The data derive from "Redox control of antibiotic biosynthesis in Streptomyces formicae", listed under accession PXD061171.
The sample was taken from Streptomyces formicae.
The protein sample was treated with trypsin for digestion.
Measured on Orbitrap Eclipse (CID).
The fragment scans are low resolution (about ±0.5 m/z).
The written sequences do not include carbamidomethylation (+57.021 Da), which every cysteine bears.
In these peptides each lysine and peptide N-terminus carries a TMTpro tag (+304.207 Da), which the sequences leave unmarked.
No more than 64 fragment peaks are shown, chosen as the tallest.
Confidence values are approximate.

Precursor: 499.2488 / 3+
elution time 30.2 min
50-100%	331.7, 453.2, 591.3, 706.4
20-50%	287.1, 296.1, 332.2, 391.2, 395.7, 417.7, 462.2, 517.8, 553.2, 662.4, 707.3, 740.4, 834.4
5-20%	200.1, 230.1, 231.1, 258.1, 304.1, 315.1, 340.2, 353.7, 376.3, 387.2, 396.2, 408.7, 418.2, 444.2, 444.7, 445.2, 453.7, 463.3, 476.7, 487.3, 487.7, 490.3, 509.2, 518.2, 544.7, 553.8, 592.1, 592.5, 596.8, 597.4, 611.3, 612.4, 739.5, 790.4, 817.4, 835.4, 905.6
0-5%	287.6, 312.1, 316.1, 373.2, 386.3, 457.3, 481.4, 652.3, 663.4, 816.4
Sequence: ASQAQDEASER (confidence 99%)
Elemental formula: C53[13C]7H99N17[15N]2O25
Calculated monoisotopic mass: 1494.7235 Da
Backbone bonds with an ion: 7 of 10
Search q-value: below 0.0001
Organism: Streptomyces formicae
Order not fixed by the main ion series: S2-A4, E10-R11
Labelled peaks: y2-NH3 or y5-H2O++ (287.1), y5++ (296.1), y2 (304.1), b4++ (331.7), y6++ (353.7), y3-H2O (373.2), b1 (376.3), y3 (391.2), b5++ (395.7), y7-H2O++ (408.7), y7++ (417.7), y8++ or b6++ (453.2), y4 (462.2), b7++ (518.2), b8++ (553.2), y5 or b3 (591.3), b9++ (596.8), b10-H2O++ (652.3), b4 (662.4), b4 isotope (663.4), y6 (706.4), y6 isotope (707.3), b5 (790.4), y7-H2O (816.4), y7-NH3 (817.4), y7 (834.4), y7 isotope (835.4), b6 or y8 (905.6)